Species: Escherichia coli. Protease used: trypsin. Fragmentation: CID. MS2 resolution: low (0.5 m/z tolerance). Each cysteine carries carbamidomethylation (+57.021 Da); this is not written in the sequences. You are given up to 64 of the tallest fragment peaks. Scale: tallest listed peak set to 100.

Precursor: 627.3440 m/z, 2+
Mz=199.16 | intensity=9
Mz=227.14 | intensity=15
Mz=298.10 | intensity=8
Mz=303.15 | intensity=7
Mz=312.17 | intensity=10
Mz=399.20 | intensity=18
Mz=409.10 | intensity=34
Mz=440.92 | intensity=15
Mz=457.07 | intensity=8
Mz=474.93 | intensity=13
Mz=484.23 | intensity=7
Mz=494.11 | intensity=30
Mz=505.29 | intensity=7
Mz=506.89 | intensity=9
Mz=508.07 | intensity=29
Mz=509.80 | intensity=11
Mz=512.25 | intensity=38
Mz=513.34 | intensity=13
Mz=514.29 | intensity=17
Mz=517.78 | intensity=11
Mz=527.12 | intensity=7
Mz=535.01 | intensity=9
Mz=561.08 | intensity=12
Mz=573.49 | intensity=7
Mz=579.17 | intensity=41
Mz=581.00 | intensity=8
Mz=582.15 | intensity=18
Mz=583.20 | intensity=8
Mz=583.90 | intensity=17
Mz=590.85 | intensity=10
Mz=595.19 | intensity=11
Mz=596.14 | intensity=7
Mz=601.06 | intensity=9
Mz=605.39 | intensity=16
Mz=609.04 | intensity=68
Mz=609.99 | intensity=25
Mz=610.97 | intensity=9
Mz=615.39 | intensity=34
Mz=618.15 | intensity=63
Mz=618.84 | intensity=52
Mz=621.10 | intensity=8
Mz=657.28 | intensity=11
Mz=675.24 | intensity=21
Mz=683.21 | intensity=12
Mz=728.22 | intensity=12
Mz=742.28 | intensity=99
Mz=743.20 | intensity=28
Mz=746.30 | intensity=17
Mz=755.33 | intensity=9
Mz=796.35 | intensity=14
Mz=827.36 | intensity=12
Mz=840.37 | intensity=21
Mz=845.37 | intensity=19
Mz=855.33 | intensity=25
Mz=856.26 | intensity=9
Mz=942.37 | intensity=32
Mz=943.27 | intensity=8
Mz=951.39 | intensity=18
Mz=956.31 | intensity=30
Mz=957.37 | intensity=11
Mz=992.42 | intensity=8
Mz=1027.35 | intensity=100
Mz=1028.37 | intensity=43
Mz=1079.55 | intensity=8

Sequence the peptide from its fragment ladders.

From precursor m/z 627.3440 and charge 2+, the neutral mass comes to 1252.673 Da.

y ladder (C-terminus first), start = water + proton (19.018):
y 409.10: +390.08 = a gap, left open
y 508.07: +98.97 = V
y 579.17: +71.10 = A
y 742.28: +163.11 = Y
y 855.33: +113.05 = L/I
y 956.31: +100.98 = T
y 1027.35: +71.04 = A
Gap between the last y ion and the whole peptide (MH+): 226.33 = a gap that may be E + P, or L/I + L/I (this step gives no order)

b series, N-terminal residue first, counted from a proton (1.007):
b2 227.14: +226.13 = a gap that may be E + P, or L/I + L/I (this step gives no order)
b3 298.10: +70.96 = A
b4 399.20: +101.10 = T
b5 512.25: +113.05 = L/I
b6 675.24: +162.99 = Y
b7 746.30: +71.06 = A
b8 845.37: +99.07 = V
b9 992.42: +147.05 = perhaps F, or M(+15.99)
Going from the last b ion to the whole peptide (MH+ minus water): 243.25 = a gap that may be D + K/Q, or E + N, or G + W, or R + S (this step gives no order)

Partial sequence: [226.13 Da]ATLYAV[147.05 Da][243.25 Da]. Leu and Ile weigh the same, so both are written L.

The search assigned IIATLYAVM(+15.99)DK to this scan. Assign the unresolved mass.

- II: calculated 226.168, observed 226.13
- M(+15.99): calculated 147.035, observed 147.05
- DK: calculated 243.122, observed 243.25
The whole peptide comes to 1252.674 Da, against 1252.673 measured.

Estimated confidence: 99%
Peak assignments: y3 at 409.10, y4 at 508.07, y5 at 579.17, y6 at 742.28, y7 at 855.33, y8 at 956.31, y9 at 1027.35, y9^2 at 514.29, b2 at 227.14, b3 at 298.10, b4 at 399.20, b5 at 512.25, b6 at 675.24, b7 at 746.30, b8 at 845.37, b9 at 992.42, y9-18^2 at 505.29, b6-18 at 657.28, b8-18 at 827.36, a2 at 199.16, a5 at 484.23, precursor-18^2 at 618.15, b5 isotope at 513.34, y6 isotope at 743.20, y7 isotope at 856.26, y8 isotope at 957.37, y9 isotope at 1028.37